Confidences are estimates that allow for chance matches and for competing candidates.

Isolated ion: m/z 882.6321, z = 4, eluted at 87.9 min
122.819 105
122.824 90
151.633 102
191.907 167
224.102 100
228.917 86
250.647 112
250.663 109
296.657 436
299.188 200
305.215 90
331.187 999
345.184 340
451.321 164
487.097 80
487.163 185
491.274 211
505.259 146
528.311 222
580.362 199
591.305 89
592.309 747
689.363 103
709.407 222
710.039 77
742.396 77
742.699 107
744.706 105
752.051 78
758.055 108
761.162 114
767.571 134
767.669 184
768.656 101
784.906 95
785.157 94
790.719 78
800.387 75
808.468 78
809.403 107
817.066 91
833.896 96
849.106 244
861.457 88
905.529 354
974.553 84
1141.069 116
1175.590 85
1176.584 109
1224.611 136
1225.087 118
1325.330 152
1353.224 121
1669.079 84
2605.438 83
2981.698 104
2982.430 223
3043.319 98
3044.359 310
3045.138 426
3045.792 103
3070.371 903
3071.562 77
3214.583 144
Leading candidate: [+304.2071]-M[+15.9949]AS[+79.9663]PPPS[+79.9663]GPPSAAHT[+79.9663]PFHQS[+79.9663]PVEEK[+304.2071], 35% or [+304.2071]-M[+15.9949]AS[+79.9663]PPPSGPPS[+79.9663]AAHT[+79.9663]PFHQS[+79.9663]PVEEK[+304.2071], 25% or [+304.2071]-M[+15.9949]AS[+79.9663]PPPS[+79.9663]GPPS[+79.9663]AAHTPFHQS[+79.9663]PVEEK[+304.2071], 25%
The fragments leave the site open.
Source protein: Microtubule-associated protein 1A (Map1a, Q9QYR6) | Taxon: Mus musculus | Observed mass: 3526.499 Da
Fragment assignments for the leading candidate:
mz,ion
451.321,y1
580.362,y2
709.407,y3
808.468,y4
905.529,y5
974.553,y6-H3PO4
742.396,y10-H3PO4(2+)
592.309,b3-H3PO4
689.363,b4-H3PO4
305.215,cleaved tag

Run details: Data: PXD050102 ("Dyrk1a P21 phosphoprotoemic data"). The biological source of the sample is Mus musculus. The peptides come from proteins digested with trypsin. Data were collected with HCD fragmentation on Orbitrap Fusion.